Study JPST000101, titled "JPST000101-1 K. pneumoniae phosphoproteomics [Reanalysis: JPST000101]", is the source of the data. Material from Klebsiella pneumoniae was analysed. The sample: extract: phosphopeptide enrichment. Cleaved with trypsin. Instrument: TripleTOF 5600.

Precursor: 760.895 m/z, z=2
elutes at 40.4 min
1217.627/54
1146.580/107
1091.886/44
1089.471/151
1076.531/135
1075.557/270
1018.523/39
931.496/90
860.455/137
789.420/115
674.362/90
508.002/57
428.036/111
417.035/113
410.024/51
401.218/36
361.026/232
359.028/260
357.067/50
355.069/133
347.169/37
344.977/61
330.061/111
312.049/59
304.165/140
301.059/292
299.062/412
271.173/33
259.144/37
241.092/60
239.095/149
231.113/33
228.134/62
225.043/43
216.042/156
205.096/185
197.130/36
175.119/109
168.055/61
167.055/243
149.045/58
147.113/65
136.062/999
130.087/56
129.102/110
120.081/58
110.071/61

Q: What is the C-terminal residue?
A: Residue: arginine (R).

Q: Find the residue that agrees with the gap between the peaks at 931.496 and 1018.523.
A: Gap of 87.027 observed, consistent with residue mass 87.032 for serine (S).

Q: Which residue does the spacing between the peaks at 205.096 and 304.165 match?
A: The gap comes to 99.069. The residue that fits is valine (V), residue mass 99.068.

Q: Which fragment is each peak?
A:
120.081 → Imm-F
175.119 → y1
205.096 → b2
228.134 → GVA internal
259.144 → y2-NH3
304.165 → b3
789.420 → y7
860.455 → y8
931.496 → y9
1018.523 → y10
1075.557 → y11
1146.580 → y12
1217.627 → y13

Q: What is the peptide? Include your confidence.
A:
1. FGVAAGSAATINQGTR (prob. 0.99)